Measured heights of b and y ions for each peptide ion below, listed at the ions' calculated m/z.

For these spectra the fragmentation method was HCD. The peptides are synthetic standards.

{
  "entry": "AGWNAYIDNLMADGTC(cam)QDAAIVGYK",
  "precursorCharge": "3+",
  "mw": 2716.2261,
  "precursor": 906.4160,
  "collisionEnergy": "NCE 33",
  "peak_list": [[147.113, 21, "y1"], [310.176, 15, "y2"], [367.198, 100, "y3"], [466.266, 86, "y4"], [579.350, 31, "y5"], [650.387, 24, "y6"], [721.424, 27, "y7"], [836.451, 31, "y8"], [964.510, 27, "y9"], [1225.588, 2, "y11"]]
}

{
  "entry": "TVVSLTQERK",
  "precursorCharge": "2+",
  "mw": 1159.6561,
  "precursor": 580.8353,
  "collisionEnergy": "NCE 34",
  "peak_list": [[147.113, 1, "y1"], [201.123, 1, "b2"], [300.192, 19, "b3"], [387.224, 1, "b4"], [431.243, 2, "y7++"], [432.257, 24, "y3"], [480.777, 1, "y8++"], [530.311, 1, "y9++"], [601.356, 1, "b6"], [861.479, 100, "y7"], [960.547, 23, "y8"]]
}

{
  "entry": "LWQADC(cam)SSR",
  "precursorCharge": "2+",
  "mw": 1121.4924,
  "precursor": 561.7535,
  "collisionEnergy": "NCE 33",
  "peak_list": [[175.119, 20, "y1"], [262.151, 4, "y2"], [300.171, 23, "b2"], [349.183, 7, "y3"], [428.229, 3, "b3"], [499.266, 8, "b4"], [509.214, 23, "y4"], [624.241, 18, "y5"], [695.278, 61, "y6"], [823.336, 100, "y7"], [1009.416, 8, "y8"]]
}

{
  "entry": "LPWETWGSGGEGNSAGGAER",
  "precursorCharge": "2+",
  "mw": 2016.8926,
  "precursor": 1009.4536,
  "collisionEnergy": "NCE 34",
  "peak_list": [[175.119, 31, "y1"], [211.144, 23, "b2"], [397.223, 12, "b3"], [489.242, 12, "y5"], [526.266, 19, "b4"], [560.279, 11, "y6"], [818.375, 21, "y9"], [1004.439, 18, "y11"], [1061.461, 25, "y12"], [1148.493, 27, "y13"], [1205.514, 100, "y14"], [1391.594, 43, "y15"], [1492.641, 32, "y16"], [1621.684, 26, "y17"], [1807.763, 13, "y18"]]
}

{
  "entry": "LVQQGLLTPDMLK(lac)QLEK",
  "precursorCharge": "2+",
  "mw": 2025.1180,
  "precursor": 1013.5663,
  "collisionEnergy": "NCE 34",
  "peak_list": [[147.113, 28, "y1"], [213.160, 24, "b2"], [276.155, 15, "y2"], [341.218, 21, "b3"], [389.239, 12, "y3"], [469.277, 5, "b4"], [517.298, 26, "y4"], [526.298, 18, "b5"], [639.382, 6, "b6"], [717.414, 42, "y5"], [830.498, 11, "y6"], [961.539, 17, "y7"], [1076.566, 6, "y8"], [1173.618, 100, "y9"], [1274.666, 57, "y10"], [1387.750, 34, "y11"], [1557.856, 18, "y13"]]
}

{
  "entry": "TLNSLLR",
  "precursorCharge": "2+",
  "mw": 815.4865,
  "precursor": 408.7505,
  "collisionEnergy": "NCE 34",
  "peak_list": [[175.119, 100, "y1"], [215.139, 18, "b2"], [288.203, 11, "y2"], [329.182, 1, "b3"], [416.214, 4, "b4"], [488.319, 6, "y4"], [529.298, 1, "b5"], [602.362, 36, "y5"]]
}

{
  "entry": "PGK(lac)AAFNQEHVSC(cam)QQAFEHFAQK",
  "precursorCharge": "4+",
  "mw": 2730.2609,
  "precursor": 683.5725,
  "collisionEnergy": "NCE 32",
  "peak_list": [[147.113, 100, "y1"], [155.081, 34, "b2"], [315.672, 23, "y5++"], [346.208, 25, "y3"], [355.198, 54, "b3"], [379.695, 15, "b7++"], [380.193, 22, "y6++"], [426.235, 62, "b4"], [446.886, 9, "b12+++"], [453.727, 10, "y7++"], [465.215, 19, "y11+++"], [489.246, 11, "y8++"], [493.277, 21, "y4"], [497.272, 42, "b5"], [576.775, 47, "b10++"], [626.309, 29, "b11++"], [630.336, 55, "y5"], [644.340, 13, "b6"], [658.304, 43, "b17+++"], [658.636, 10, "y16+++"], [669.826, 24, "b12++"], [740.836, 6, "y12++"], [758.383, 9, "b7"], [769.352, 11, "y19+++"], [906.447, 78, "y7"], [913.418, 18, "b16++"], [977.484, 49, "y8"], [986.952, 16, "b17++"], [1015.484, 17, "b9"], [1120.003, 4, "b19++"], [1152.543, 7, "b10"], [1293.085, 6, "b22++"]]
}

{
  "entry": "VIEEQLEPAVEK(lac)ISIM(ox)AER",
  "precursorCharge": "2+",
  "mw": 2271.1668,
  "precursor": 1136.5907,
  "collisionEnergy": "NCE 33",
  "peak_list": [[175.119, 15, "y1"], [213.160, 19, "b2"], [342.202, 23, "b3"], [375.199, 6, "y3"], [471.245, 13, "b4"], [522.234, 7, "y4"], [599.304, 23, "b5"], [712.388, 11, "b6"], [722.350, 18, "y6"], [835.434, 9, "y7"], [841.430, 8, "b7"], [1164.593, 20, "y9"], [1263.661, 9, "y10"], [1431.751, 100, "y12"], [1560.794, 27, "y13"], [1673.878, 13, "y14"]]
}

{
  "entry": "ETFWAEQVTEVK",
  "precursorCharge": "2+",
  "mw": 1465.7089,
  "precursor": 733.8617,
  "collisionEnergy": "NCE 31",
  "peak_list": [[147.113, 30, "y1"], [231.098, 22, "b2"], [246.181, 16, "y2"], [375.224, 11, "y3"], [378.166, 16, "b3"], [416.724, 1, "y7++"], [476.271, 23, "y4"], [545.282, 3, "y9++"], [564.245, 8, "b4"], [575.340, 29, "y5"], [618.817, 3, "y10++"], [635.282, 4, "b5"], [703.398, 23, "y6"], [832.441, 31, "y7"], [903.478, 100, "y8"], [991.452, 1, "b8"], [1089.557, 33, "y9"], [1236.626, 9, "y10"]]
}

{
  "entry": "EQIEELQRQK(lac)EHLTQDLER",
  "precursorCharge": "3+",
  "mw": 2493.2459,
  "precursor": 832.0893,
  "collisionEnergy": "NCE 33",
  "peak_list": [[175.119, 74, "y1"], [258.108, 53, "b2"], [371.193, 100, "b3"], [500.235, 13, "b4"], [734.873, 54, "y11++"], [810.902, 9, "b12++"], [812.924, 35, "y12++"], [876.953, 21, "y13++"], [933.495, 32, "y14++"], [998.016, 24, "y15++"], [1119.080, 8, "y17++"], [1140.564, 12, "y9"], [1468.739, 34, "y11"]]
}

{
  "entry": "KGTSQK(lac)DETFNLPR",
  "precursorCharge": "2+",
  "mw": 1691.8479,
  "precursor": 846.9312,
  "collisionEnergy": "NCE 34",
  "peak_list": [[175.119, 80, "y1"], [272.172, 62, "y2"], [287.171, 24, "b3"], [385.256, 30, "y3"], [499.299, 15, "y4"], [646.367, 27, "y5"], [654.807, 22, "b11++"], [747.415, 54, "y6"], [817.405, 19, "b7"], [876.457, 75, "y7"], [946.448, 24, "b8"], [991.484, 100, "y8"], [1047.495, 22, "b9"], [1191.600, 92, "y9"], [1319.659, 24, "y10"], [1406.691, 51, "y11"], [1564.760, 43, "y13"]]
}

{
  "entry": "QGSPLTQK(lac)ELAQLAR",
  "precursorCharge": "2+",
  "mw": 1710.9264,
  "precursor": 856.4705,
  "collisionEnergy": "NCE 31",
  "peak_list": [[175.119, 100, "y1"], [186.087, 40, "b2"], [246.156, 30, "y2"], [273.119, 31, "b3"], [359.240, 16, "y3"], [370.172, 6, "b4"], [456.743, 1, "b8++"], [487.299, 23, "y4"], [558.336, 33, "y5"], [671.420, 37, "y6"], [712.362, 6, "b7"], [720.414, 78, "y12++"], [763.930, 1, "y13++"], [769.415, 4, "b14++"], [800.462, 55, "y7"], [1000.579, 61, "y8"], [1041.521, 3, "b9"], [1128.637, 25, "y9"], [1154.605, 6, "b10"], [1229.685, 64, "y10"], [1342.769, 8, "y11"], [1439.822, 32, "y12"], [1526.854, 5, "y13"]]
}

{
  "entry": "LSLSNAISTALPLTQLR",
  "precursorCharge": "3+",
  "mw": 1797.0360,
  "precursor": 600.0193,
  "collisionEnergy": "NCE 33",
  "peak_list": [[175.119, 8, "y1"], [201.123, 7, "b2"], [288.203, 2, "y2"], [314.207, 1, "b3"], [364.227, 18, "y6++"], [416.262, 3, "y3"], [420.769, 1, "y7++"], [515.282, 1, "b5"], [517.309, 18, "y4"], [586.320, 9, "b6"], [630.393, 12, "y5"], [699.404, 3, "b7"], [699.409, 3, "y13++"], [727.446, 100, "y6"], [840.530, 10, "y7"], [911.567, 5, "y8"], [958.520, 2, "b10"], [1012.615, 2, "y9"], [1099.647, 7, "y10"]]
}

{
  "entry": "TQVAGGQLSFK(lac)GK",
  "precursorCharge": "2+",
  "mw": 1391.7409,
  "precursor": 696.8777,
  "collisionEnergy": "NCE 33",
  "peak_list": [[147.113, 4, "y1"], [204.134, 9, "y2"], [230.114, 100, "b2"], [329.182, 25, "b3"], [400.219, 4, "b4"], [404.250, 19, "y3"], [457.241, 1, "b5"], [514.262, 2, "b6"], [532.790, 1, "y10++"], [551.319, 13, "y4"], [582.325, 1, "y11++"], [595.314, 1, "b11++"], [638.351, 22, "y5"], [642.321, 1, "b7"], [751.435, 14, "y6"], [755.405, 1, "b8"], [879.493, 5, "y7"], [936.515, 10, "y8"], [993.536, 42, "y9"], [1064.573, 55, "y10"], [1163.642, 38, "y11"]]
}